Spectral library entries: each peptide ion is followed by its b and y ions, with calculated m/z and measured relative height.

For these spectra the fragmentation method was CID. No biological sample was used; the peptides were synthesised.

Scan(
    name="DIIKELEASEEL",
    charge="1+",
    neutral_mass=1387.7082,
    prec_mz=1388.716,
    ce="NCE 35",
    mzs=[470.297, 599.340, 712.424, 790.383, 841.467, 912.504, 919.425, 999.536, 1047.520, 1128.578, 1160.604, 1257.621, 1273.689],
    intensities=[2, 15, 19, 2, 31, 38, 3, 22, 24, 51, 12, 100, 21],
    ion=["b4+", "b5+", "b6+", "y7+", "b7+", "b8+", "y8+", "b9+", "y9+", "b10+", "y10+", "b11+", "y11+"]
)

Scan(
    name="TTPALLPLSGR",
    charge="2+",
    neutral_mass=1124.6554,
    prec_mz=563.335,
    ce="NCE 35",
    mzs=[203.103, 462.287, 484.277, 529.309, 597.361, 642.393, 755.477, 923.567],
    intensities=[1, 100, 3, 11, 6, 6, 2, 6],
    ion=["b2+", "y9++", "b5+", "y5+", "b6+", "y6+", "y7+", "y9+"]
)

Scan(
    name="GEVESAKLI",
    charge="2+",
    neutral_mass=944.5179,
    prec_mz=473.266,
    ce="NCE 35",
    mzs=[187.071, 245.186, 286.140, 330.700, 351.177, 373.281, 380.234, 407.719, 415.182, 444.318, 502.214, 531.350, 573.251, 660.393, 701.346, 759.461, 814.430],
    intensities=[21, 31, 20, 2, 2, 17, 60, 22, 21, 17, 11, 46, 24, 58, 36, 33, 100],
    ion=["b2+", "y2+", "b3+", "y6++", "b7++", "y3+", "y7++", "b8++", "b4+", "y4+", "b5+", "y5+", "b6+", "y6+", "b7+", "y7+", "b8+"]
)

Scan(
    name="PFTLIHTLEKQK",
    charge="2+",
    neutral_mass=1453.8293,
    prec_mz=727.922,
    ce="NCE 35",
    mzs=[245.128, 275.171, 346.176, 373.724, 403.266, 442.253, 459.260, 498.795, 532.309, 555.338, 572.344, 590.840, 605.861, 645.393, 654.869, 679.396, 709.403, 746.441, 810.451, 883.500, 923.535, 996.584, 1052.578, 1109.668, 1180.672, 1210.715, 1308.731],
    intensities=[10, 8, 22, 2, 26, 7, 32, 2, 15, 6, 21, 12, 26, 29, 45, 16, 52, 34, 7, 100, 12, 39, 48, 15, 26, 14, 7],
    ion=["b2+", "y2+", "b3+", "y6++", "y3+", "y7++", "b4+", "y8++", "y4+", "y9++", "b5+", "b10++", "y10++", "y5+", "b11++", "y11++", "b6+", "y6+", "b7+", "y7+", "b8+", "y8+", "b9+", "y9+", "b10+", "y10+", "b11+"]
)

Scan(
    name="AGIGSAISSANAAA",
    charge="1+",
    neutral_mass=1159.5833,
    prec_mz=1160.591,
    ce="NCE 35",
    mzs=[570.325, 591.273, 657.357, 704.357, 744.389, 775.394, 815.426, 862.427, 919.448, 929.469, 1000.506, 1032.532, 1071.543, 1089.553],
    intensities=[6, 7, 7, 20, 4, 4, 1, 4, 14, 39, 53, 4, 100, 4],
    ion=["b7+", "y7+", "b8+", "y8+", "b9+", "y9+", "b10+", "y10+", "y11+", "b11+", "b12+", "y12+", "b13+", "y13+"]
)

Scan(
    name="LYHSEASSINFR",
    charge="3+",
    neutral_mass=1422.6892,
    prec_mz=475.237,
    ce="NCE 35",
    mzs=[175.119, 218.619, 275.161, 315.648, 318.677, 322.187, 351.166, 362.193, 394.682, 397.711, 414.214, 436.230, 438.198, 494.740, 549.314, 551.762, 574.278, 625.296, 630.288, 636.346, 655.810, 701.325, 723.378, 788.357, 794.416, 875.389],
    intensities=[3, 4, 9, 4, 18, 10, 12, 23, 13, 5, 3, 100, 18, 16, 29, 4, 4, 2, 4, 23, 6, 17, 6, 10, 3, 14],
    ion=["y1+", "y3++", "y4++", "b5++", "y5++", "y2+", "b6++", "y6++", "b7++", "y7++", "b3+", "y3+", "b8++", "b9++", "y4+", "b10++", "y10++", "b11++", "b5+", "y5+", "y11++", "b6+", "y6+", "b7+", "y7+", "b8+"]
)